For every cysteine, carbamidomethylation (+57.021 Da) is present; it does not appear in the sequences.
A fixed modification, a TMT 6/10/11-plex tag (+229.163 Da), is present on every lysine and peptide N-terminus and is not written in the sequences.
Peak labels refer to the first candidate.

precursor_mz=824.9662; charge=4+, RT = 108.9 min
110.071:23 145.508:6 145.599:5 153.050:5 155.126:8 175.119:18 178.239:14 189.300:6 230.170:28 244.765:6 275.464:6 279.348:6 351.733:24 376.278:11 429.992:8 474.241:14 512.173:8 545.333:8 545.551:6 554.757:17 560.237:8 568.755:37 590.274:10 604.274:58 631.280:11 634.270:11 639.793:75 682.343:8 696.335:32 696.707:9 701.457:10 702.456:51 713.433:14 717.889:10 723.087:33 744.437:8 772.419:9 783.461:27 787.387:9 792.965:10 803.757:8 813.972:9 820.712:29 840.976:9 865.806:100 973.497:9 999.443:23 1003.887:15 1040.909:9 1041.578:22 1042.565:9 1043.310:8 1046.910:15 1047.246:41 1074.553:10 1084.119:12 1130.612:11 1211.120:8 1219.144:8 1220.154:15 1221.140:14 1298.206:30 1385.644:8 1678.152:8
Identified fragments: 175.12 [y1 +R]; 713.43 [y7]; 783.46 [y14(2+)]; 840.98 [y15(2+) +D]; 1084.12 [y17(2+) +KE]; 723.09 [y17(3+)]; 1298.21 [y21(2+)]; 865.81 [y21(3+)]; 702.46 [b2 +KD]; 351.73 [b2(2+)]; 1130.61 [b6]; 744.44 [b7(2+) +K]; 696.71 [b12(3+)]; 772.42 [b14(3+) +NL]; 1003.89 [b21(3+)]; 1041.58 [b22(3+) +L]; 820.71 [parent-NH3(4+)]; 230.17 [whole tag]
Proposed peptide: KDPSEDKEDIENNLLRPTGVALR
How sure: high, 90%
Competing matches: none close
Calculated mass: 3295.8345 Da; Mass error: +0.4 ppm; Cleavages seen: 10 of 22; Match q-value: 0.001; Organism: Felis catus

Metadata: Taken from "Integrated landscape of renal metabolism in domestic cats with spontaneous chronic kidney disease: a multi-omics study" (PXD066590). Organism: Felis catus. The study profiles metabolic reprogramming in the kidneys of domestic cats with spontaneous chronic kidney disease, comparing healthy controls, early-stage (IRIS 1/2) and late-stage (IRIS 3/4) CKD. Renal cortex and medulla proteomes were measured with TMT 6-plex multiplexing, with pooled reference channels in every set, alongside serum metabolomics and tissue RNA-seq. Sample conditions: material: kidney medulla. Cleavage enzyme: trypsin. Data acquired on Orbitrap Fusion Lumos.